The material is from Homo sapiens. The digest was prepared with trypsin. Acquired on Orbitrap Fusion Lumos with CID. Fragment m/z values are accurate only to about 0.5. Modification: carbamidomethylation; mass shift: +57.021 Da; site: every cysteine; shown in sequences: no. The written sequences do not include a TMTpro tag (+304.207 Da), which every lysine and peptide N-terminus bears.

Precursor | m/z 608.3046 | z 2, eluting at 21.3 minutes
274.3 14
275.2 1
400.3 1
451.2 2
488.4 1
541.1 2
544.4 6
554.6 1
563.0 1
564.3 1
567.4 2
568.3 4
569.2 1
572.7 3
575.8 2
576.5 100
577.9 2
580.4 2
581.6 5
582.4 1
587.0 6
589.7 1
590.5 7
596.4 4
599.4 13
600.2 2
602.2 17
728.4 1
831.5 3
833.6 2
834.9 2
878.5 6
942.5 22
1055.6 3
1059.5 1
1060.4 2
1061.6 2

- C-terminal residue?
  Residue: arginine (R).

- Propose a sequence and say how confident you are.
  M[Oxidation]M[Oxidation]EVDVR, probability 95%

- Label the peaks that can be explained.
  * 274.3 = y2
* 581.6 = b2-H2O
* 582.4 = b2-H2O 13C
* 942.5 = b5

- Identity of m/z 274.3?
  m/z: 274.3 | Ion: y2 | Description: the last 2 residues (VR), charge 1+

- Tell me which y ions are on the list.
  y2.

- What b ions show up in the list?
  b5.